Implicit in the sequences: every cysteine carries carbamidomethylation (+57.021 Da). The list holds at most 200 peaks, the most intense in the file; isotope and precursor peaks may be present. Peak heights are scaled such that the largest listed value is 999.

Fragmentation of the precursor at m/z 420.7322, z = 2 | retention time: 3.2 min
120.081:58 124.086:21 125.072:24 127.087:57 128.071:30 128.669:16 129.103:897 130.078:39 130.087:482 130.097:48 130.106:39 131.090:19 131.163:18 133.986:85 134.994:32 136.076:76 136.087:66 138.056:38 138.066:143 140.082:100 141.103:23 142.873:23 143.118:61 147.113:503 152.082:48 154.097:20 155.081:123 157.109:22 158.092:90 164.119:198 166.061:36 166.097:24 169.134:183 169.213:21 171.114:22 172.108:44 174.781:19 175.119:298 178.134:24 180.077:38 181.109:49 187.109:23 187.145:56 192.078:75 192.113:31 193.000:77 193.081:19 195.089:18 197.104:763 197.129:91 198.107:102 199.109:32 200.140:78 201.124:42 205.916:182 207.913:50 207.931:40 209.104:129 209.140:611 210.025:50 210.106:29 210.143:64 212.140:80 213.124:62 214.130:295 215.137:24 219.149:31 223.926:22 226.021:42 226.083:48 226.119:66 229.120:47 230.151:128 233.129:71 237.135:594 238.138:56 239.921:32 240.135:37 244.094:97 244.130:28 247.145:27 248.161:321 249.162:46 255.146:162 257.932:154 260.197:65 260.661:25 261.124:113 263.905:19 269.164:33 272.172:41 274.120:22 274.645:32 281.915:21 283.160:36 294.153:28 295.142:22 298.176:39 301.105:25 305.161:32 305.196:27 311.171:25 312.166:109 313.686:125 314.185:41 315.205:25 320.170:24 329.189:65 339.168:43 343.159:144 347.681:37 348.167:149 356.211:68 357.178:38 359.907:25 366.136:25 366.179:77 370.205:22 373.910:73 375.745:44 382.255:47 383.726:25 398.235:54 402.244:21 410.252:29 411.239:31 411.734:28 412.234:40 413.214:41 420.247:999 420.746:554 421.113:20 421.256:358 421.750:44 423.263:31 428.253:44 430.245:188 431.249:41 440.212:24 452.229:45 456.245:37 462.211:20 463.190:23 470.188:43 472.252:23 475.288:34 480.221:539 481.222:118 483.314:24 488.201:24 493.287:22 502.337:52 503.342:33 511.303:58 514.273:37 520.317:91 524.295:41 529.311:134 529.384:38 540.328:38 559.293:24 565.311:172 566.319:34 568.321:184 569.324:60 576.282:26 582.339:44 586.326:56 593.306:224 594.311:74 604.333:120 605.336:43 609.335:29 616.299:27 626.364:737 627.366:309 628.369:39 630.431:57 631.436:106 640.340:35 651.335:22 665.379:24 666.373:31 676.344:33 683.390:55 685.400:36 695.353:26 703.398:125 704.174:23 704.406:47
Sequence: HVENITK
Conf.: near certain
Modified residues: none | Formula: C36H61N11O12 | Calculated monoisotopic mass: 839.4501 Da | Error: -0.3 ppm | Matched intensity: 34% | Cleavages seen: 6 of 6 | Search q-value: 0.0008 | Precursor neutral mass: 839.450 Da
Matched peaks: y1-H2O 129.103; y1-NH3 130.087; y1-NH3 iso1 131.090; y1 147.113; a2 209.140; a2 iso1 210.143; y2-H2O 230.151; b2 237.135; b2 iso1 238.138; y2 248.161; y2 iso1 249.162; y5-NH3²⁺ 294.153; b6-NH3²⁺ 339.168; int VEN 343.159; b6²⁺ 347.681; b3-H2O 348.167; int ENI 357.178; b3 366.179; a4 452.229; int VENI 456.245; b4-H2O 462.211; b4-NH3 463.190; y4 475.288; b4 480.221; b4 iso1 481.222; a5 565.311; a5 iso1 566.319; b5-NH3 576.282; y5-H2O 586.326; b5 593.306; b5 iso1 594.311; y5 604.333; y5 iso1 605.336; b6-H2O 676.344; y6 703.398; y6 iso1 704.406

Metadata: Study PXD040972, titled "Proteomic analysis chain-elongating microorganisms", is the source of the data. Conditions of this sample: organism: Clostridium kluyveri-dominated enrichment culture; material: cell pellet; medium: mineral medium. Proteolytic enzyme: trypsin. The peptide ions were fragmented by HCD; the mass spectrometer was Q Exactive.